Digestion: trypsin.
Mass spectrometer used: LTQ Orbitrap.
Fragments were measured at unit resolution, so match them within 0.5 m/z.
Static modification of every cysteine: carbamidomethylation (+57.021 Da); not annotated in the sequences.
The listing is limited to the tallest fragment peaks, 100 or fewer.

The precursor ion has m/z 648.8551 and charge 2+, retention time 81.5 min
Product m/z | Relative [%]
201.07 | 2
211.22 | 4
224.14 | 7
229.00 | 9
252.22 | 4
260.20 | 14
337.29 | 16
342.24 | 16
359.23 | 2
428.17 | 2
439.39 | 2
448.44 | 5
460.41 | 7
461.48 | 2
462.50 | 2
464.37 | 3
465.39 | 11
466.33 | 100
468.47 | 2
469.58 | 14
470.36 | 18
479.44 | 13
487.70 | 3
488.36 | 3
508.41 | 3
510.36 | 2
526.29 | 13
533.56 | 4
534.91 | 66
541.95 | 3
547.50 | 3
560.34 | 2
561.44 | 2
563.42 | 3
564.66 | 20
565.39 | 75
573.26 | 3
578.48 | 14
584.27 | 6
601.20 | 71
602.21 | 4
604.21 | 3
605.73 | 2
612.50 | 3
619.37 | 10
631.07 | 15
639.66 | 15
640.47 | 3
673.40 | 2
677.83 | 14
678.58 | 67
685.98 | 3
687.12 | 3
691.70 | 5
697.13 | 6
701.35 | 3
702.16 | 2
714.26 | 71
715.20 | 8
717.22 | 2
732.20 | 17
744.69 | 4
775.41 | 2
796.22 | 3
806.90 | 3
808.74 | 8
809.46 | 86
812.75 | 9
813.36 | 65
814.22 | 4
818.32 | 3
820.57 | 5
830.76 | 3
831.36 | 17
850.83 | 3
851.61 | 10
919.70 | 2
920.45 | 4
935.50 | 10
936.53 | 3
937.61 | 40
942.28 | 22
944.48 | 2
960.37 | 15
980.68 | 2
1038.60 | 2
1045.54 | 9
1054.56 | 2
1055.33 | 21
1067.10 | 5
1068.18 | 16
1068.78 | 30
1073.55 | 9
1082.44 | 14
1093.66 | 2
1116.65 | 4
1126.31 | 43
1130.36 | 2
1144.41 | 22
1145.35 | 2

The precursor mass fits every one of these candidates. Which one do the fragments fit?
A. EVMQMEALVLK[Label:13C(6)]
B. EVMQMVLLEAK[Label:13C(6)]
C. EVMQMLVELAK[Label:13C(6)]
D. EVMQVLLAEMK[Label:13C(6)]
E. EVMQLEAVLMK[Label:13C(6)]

The answer is EVMQMLVELAK[Label:13C(6)], option C.

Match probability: 99%
Explained peaks:
466.33 y4
809.46 y7
565.39 y5
601.20 b5-H2O
714.26 b6-H2O
678.58 y6
534.91 y9++
813.36 b7-H2O
937.61 y8
1068.78 y9
1144.41 b10
470.36 b4-H2O
831.36 b7
732.20 b6
342.24 b3-H2O
337.29 y3
960.37 b8
639.66 p-H2O++
469.58 y8++
619.37 b5
1045.54 a9
1073.55 b9
229.00 b2
715.20 b6-H2O isotope
224.14 y2
211.22 b2-H2O
814.22 b7-H2O isotope
920.45 y8-NH3
488.36 b4
1145.35 b10 isotope
201.07 a2